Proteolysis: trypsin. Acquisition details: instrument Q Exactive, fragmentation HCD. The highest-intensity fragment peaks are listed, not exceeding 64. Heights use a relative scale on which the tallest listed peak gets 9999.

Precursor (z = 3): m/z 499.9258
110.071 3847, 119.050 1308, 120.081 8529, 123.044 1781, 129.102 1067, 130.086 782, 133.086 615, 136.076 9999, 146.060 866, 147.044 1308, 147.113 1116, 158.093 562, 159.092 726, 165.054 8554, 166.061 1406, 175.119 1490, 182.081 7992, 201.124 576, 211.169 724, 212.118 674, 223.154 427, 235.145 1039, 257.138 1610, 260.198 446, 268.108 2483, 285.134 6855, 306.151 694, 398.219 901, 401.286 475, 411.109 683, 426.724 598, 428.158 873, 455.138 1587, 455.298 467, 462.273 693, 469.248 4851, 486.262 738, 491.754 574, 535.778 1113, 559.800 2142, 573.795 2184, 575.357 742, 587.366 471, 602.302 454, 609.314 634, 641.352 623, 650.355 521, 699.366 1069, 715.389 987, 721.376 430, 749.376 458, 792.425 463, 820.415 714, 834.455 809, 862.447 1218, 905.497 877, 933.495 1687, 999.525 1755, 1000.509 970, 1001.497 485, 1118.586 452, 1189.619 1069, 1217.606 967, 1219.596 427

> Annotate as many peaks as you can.
- y1, 182.08
- b2, 285.13
- b3, 398.22
- b5, 641.35
- b8, 999.53
- b9^2, 573.80
- b10^2, 609.31
- b6-17, 721.38
- b8-17^2, 491.75
- a2, 257.14
- internal-LS, 201.12
- H immonium, 110.07
- F immonium, 120.08
- Y immonium, 136.08

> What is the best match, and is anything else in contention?
FHLSRPFNFAVY (confident)

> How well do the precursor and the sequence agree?
From the calculated m/z, 499.9261, an error of -0.6 ppm follows.